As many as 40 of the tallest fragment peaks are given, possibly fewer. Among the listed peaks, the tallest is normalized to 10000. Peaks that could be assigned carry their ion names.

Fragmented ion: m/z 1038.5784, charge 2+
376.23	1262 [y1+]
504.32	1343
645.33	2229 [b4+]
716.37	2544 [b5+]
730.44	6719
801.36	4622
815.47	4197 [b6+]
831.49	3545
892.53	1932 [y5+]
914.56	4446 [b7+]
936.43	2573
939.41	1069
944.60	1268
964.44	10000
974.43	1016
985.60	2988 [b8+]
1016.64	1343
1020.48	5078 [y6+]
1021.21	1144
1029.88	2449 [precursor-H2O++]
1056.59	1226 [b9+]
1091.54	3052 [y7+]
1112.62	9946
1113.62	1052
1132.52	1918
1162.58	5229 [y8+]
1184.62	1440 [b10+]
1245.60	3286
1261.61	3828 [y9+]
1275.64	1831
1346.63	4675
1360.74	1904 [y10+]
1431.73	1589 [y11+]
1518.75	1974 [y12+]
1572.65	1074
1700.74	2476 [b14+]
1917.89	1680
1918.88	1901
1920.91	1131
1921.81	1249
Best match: [TMT6plex]-TNLSAVVAAQSNWEK[TMT6plex], very high
PTMs: a TMT 6/10/11-plex tag on the N-terminus and a TMT 6/10/11-plex tag on K15 | Formula: C86[13C]8H152N22[15N]2O28 | Calculated monoisotopic mass: 2075.1417 Da | Precursor mass error: +0.3 ppm | Intensity explained: 44% | Cleavages seen: 9 of 14 | Protein match: Signal recognition particle subunit SRP72 (SRP72, O76094) | Protein's organism: Homo sapiens | Order not shown by the fragments: T1-L3, S11-E14

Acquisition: This one is from Homo sapiens. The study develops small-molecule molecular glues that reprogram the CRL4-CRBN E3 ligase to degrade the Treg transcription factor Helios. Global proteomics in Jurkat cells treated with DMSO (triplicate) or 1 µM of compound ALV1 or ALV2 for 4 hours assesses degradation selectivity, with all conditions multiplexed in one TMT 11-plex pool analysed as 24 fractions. Recorded for this sample: run type: fraction series; strain: Jurkat; material: cells; health: T-cell acute lymphoblastic leukemia cell line; time: 4 hours; tmt channels: vehicle (DMSO) x3, ALV1 1 µM, ALV2 1 µM; fraction: 4. Digestion of the proteins employed trypsin. Fragmentation: CID; instrument: Orbitrap Fusion Lumos. MS2 resolution: low (0.5 m/z tolerance).